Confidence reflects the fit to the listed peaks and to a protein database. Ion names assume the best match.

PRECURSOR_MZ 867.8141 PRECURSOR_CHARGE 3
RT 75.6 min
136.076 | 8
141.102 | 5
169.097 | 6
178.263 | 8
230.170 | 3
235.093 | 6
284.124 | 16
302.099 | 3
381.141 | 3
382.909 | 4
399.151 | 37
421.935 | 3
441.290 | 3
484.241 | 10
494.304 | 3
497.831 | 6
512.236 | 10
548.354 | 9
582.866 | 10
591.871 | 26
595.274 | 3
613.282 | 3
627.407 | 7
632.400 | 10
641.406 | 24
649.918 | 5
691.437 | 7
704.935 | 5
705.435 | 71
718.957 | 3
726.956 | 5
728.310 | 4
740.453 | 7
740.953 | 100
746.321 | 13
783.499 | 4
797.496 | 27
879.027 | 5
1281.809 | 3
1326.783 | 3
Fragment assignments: 235.093 = y2 +TD, 746.321 = y7, 441.290 = b3^2+ +(tmtpro)-K(tmtpro)GS, 497.831 = b4^2+ +I, 548.354 = b5^2+ +T, 591.871 = b6^2+ +S, 1281.809 = b7 +V, 641.406 = b7^2+, 705.435 = b8^2+ +Q, 740.953 = b9^2+ +A, 797.496 = b10^2+ +I, 879.027 = b11^2+ +Y, 728.310 = y7-H2O, 582.866 = b6-H2O^2+, 632.400 = b7-H2O^2+, 141.102 = int PA-CO, 169.097 = int PA, 284.124 = int PAD, 302.099 = int ADD, 399.151 = int PADD, 512.236 = int PADDL, 613.282 = int PADDLT, 136.076 = immonium Y
Candidate peptides:
- (tmtpro)-K(tmtpro)GSITSVQAIYVPADDLTD: firm, 99%
Modified residues: a TMTpro tag on the N-terminus and a TMTpro tag on K1
Calculated mass: 2600.4194 Da
Precursor mass error: +0.4 ppm
Intensity explained: 83%
Cleavages seen: 11 of 18
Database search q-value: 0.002
From protein: ATP synthase F(1) complex catalytic subunit beta, mitochondrial (Atp5f1b, P56480)
Observed mass: 2600.420 Da
Termini: one end was not made by the enzyme

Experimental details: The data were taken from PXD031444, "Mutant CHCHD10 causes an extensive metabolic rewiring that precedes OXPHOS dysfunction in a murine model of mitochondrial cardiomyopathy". Sample origin: Mus musculus. Recorded for this sample: material: heart. The proteins were cleaved with trypsin. Tandem mass spectra were obtained on Orbitrap Fusion Lumos by means of HCD fragmentation.